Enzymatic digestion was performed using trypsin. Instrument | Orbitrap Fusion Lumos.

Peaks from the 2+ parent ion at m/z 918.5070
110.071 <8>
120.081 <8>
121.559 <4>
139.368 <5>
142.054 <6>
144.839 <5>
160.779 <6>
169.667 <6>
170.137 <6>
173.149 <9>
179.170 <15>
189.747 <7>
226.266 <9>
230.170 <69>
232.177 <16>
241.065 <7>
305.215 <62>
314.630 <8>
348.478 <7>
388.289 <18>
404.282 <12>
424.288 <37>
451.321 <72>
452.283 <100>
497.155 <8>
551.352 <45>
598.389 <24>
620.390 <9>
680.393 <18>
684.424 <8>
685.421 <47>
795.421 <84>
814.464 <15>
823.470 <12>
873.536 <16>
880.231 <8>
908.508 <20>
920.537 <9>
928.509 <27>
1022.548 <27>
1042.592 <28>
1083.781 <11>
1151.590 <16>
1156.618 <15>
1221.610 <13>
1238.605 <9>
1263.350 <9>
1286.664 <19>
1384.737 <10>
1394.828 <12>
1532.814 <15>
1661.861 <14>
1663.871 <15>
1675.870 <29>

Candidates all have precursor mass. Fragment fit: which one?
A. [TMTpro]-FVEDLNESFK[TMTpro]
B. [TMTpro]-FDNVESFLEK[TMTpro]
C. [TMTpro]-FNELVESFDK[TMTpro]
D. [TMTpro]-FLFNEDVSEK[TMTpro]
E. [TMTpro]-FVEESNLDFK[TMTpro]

The answer is A, [TMTpro]-FVEDLNESFK[TMTpro]. Per candidate, the matched b and y ions number 14 for A, 3 for B, 3 for C, 3 for D and 8 for E.

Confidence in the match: 0.99
Peak assignments: imm. F (120.081), whole tag (305.215), a1 (424.288), y1 (451.321), b1 (452.283), b2 (551.352), y2 (598.389), b3 (680.393), y3 (685.421), b4 (795.421), y4 (814.464), b5 (908.508), y5 (928.509), b6 (1022.548), b7 (1151.590), y7 (1156.618), y9 (1384.737)